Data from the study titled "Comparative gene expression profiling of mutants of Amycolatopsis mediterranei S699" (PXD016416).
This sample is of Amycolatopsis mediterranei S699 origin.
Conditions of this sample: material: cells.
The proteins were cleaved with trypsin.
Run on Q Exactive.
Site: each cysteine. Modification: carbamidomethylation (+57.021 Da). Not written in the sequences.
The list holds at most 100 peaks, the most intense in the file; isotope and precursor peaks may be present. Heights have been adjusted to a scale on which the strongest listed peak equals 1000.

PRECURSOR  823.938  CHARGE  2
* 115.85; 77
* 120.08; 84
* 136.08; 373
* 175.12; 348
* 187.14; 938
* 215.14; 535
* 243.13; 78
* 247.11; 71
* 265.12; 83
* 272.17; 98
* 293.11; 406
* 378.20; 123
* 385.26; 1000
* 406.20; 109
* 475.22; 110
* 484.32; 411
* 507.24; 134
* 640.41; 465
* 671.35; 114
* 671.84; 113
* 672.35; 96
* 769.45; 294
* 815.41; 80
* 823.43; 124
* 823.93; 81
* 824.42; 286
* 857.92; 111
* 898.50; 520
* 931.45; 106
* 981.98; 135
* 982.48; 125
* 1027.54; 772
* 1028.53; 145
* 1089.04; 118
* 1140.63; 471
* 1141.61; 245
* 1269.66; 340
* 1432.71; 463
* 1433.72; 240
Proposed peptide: TIYELEEEGVVPLR 0.99
Modifications: none; Bond coverage: 10 of 13; Protein: Mn-dependent transcriptional regulator (RAM_12290, A0A9R0U7T5); Residues: 23-36; Taxon: Amycolatopsis mediterranei; Neutral mass: 1645.861 Da
Fragment assignments: immonium Y = 136.08, y1 = 175.12, a2 = 187.14, b2 = 215.14, internal EL = 243.13, internal YE-CO = 265.12, internal YE = 293.11, b3 = 378.20, y3 = 385.26, internal IYE = 406.20, y4 = 484.32, b4 = 507.24, y6 = 640.41, y7 = 769.45, precursor-NH3²⁺ = 815.41, y8 = 898.50, y9 = 1027.54, y10 = 1140.63, y11 = 1269.66